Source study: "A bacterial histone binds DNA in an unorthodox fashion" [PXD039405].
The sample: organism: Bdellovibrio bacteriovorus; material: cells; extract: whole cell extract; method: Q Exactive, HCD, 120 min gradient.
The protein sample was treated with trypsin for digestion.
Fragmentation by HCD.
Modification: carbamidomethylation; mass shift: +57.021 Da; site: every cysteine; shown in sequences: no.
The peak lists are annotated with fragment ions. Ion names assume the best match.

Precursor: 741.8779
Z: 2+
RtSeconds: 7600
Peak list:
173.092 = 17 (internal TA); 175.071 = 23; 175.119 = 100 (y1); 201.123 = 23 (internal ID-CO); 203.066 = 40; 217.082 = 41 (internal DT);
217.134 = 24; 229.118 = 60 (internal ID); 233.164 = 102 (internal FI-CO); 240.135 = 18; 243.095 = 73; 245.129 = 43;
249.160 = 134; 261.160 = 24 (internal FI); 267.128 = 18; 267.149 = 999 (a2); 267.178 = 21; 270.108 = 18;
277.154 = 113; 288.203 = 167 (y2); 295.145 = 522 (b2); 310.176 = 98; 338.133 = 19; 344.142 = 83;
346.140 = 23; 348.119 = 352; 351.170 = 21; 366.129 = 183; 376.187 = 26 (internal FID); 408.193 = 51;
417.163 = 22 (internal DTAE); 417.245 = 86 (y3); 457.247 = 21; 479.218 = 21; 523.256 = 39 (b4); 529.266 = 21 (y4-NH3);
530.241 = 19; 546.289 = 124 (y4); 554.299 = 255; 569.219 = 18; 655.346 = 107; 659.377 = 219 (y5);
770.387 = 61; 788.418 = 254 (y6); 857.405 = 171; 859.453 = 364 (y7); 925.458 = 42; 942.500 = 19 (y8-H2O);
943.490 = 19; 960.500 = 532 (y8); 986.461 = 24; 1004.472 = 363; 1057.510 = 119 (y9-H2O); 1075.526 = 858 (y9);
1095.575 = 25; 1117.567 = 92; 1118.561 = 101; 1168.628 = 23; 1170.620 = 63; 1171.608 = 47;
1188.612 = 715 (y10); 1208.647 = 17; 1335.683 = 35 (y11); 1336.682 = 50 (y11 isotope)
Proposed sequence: FFIDTAEIEEIR
Probability correct: 99%
Lower-ranked matches: none
Mods: none
Precursor mass error: +0.7 ppm
Share of listed intensity explained: 66%
Protein match: Probable transaldolase (tal, Q6MRM6)
Position in protein: 3-14
Species: Bdellovibrio bacteriovorus
Observed mass: 1481.741 Da
Residues the ladder does not order: none
Likely co-fragmented peptide: DSYIFSDTPFYK, charge 2, m/z 741.84; its peaks: 203.066 -> b2, 310.176 -> y2, 366.129 -> b3, 457.247 -> y3, 479.218 -> b4, 554.299 -> y4, 655.346 -> y5, 857.405 -> y7, 1004.472 -> y8